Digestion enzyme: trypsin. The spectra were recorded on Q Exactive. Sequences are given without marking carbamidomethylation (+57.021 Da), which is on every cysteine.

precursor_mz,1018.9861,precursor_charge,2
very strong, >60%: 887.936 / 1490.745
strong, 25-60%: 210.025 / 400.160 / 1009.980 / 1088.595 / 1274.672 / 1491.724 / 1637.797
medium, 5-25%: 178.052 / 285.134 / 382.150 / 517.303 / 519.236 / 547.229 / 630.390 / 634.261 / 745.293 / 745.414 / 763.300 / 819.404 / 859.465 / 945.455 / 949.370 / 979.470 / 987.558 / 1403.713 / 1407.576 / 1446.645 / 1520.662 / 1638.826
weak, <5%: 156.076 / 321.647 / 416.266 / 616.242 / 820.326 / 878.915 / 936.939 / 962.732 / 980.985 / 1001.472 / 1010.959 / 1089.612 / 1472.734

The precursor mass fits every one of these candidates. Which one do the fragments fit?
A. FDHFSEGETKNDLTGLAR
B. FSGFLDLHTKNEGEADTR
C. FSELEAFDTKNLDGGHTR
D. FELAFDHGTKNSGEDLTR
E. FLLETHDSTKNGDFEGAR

The answer is FDHFSEGETKNDLTGLAR, option A.

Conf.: 0.99
Peak annotations: 285.134 is int HF, 382.150 is b3-H2O+, 400.160 is b3+, 416.266 is y4+, 517.303 is y5+, 519.236 is a4+, 547.229 is b4+, 616.242 is b5-H2O+, 630.390 is y6+, 634.261 is b5+, 745.293 is b6-H2O+, 745.414 is y7+, 763.300 is b6+, 819.404 is y15++, 820.326 is b7+, 859.465 is y8+, 887.936 is y16++, 936.939 is y17-NH3++, 945.455 is y17++, 949.370 is b8+, 987.558 is y9+, 1009.980 is prec-H2O++, 1088.595 is y10+, 1274.672 is y12+, 1403.713 is y13+, 1407.576 is b12+, 1472.734 is y14-H2O+, 1490.745 is y14+, 1520.662 is b13+, 1637.797 is y15+